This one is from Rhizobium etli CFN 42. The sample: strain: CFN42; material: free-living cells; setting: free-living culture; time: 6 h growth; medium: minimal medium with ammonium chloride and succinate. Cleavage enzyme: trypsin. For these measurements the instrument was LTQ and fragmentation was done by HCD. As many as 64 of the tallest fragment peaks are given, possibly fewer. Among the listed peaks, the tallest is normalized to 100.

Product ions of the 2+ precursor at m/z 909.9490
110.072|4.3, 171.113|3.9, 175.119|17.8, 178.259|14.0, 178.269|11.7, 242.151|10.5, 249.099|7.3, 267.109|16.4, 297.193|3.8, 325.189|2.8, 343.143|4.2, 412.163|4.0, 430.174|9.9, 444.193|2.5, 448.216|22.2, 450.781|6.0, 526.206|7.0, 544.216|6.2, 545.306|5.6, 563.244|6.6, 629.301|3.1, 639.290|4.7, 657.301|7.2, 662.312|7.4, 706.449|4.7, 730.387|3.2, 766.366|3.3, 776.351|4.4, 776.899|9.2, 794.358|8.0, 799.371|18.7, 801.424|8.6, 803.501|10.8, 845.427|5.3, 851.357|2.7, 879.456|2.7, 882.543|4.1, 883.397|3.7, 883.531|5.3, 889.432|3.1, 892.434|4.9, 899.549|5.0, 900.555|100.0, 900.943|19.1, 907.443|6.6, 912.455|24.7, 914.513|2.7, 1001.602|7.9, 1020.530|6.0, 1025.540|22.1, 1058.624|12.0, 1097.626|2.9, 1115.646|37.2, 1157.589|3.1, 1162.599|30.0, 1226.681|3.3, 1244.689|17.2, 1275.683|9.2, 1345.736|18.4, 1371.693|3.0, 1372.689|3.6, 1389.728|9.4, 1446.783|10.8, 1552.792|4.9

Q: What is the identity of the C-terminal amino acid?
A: Arginine, symbol R.

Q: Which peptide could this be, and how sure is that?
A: EHYNLHLLHVDASDR (prob. 99%)

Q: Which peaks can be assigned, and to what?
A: {"110.072": "Imm-H", "175.119": "y1", "249.099": "b2-H2O", "267.109": "b2", "412.163": "b3-H2O", "430.174": "b3", "448.216": "y4", "526.206": "b4-H2O", "544.216": "b4", "563.244": "y5", "629.301": "a5", "639.290": "b5-H2O", "657.301": "b5", "662.312": "y6", "766.366": "a6", "776.351": "b6-H2O", "776.899": "y13++", "794.358": "b6", "799.371": "y7", "845.427": "y14++", "889.432": "b7-H2O", "900.943": "p-H2O++", "907.443": "b7", "912.455": "y8", "1020.530": "b8", "1025.540": "y9", "1157.589": "b9", "1162.599": "y10", "1275.683": "y11", "1371.693": "b11", "1372.689": "y12-NH3", "1389.728": "y12", "1552.792": "y13"}

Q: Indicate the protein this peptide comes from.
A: GMP synthase [glutamine-hydrolyzing] (guaA, Q2KDG7), residues 274 to 288.

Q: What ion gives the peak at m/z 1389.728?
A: You are looking at y12 at m/z 1389.728, which corresponds to the last 12 residues (NLHLLHVDASDR), charge 1+.

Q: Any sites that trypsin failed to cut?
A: None were missed.

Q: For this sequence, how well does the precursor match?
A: The expected m/z is 909.9477, making the error +1.4 ppm.